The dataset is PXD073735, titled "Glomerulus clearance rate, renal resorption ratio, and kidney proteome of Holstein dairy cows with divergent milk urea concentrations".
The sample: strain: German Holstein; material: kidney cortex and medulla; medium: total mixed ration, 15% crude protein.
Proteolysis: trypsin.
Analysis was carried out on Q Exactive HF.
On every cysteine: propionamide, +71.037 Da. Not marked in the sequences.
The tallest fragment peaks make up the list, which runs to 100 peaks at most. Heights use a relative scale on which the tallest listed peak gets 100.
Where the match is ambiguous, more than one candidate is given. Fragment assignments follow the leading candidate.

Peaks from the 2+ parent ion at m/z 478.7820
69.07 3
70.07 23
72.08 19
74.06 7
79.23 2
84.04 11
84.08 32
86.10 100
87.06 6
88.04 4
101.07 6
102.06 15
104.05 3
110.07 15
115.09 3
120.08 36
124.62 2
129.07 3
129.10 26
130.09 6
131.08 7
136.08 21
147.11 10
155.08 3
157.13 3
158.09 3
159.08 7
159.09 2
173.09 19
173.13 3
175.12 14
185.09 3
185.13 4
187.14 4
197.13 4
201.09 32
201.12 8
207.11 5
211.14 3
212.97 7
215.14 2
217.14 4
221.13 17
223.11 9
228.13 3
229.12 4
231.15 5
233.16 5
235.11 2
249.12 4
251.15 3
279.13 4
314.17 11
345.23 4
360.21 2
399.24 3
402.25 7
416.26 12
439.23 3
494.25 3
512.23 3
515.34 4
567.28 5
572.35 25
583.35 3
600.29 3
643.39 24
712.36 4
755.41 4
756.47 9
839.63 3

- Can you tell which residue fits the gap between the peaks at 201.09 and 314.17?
  The gap comes to 113.08. The residue that fits is leucine or isoleucine (L/I), residue mass 113.08.

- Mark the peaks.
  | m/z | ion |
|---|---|
| 175.12 | y1 |
| 345.23 | y3 |
| 416.26 | y4 |
| 515.34 | y5 |
| 572.35 | y6 |
| 643.39 | y7 |
| 756.47 | y8 |
| 201.09 | b2 |
| 314.17 | b3 |
| 158.09 | y1-17 |
| 399.24 | y4-17 |
| 173.09 | a2 |
| 101.07 | AG-28 internal |
| 129.07 | AG internal |
| 157.13 | LA-28 internal |
| 185.13 | LA internal |
| 228.13 | AGV internal |
| 72.08 | V immonium |
| 84.04 | E-18 immonium |
| 86.10 | L/I immonium |
| 102.06 | E immonium |

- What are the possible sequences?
  AELAGVAGLR, probability 0.99

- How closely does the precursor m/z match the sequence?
  The mass error is +4.6 ppm, as the calculated m/z is 478.7798.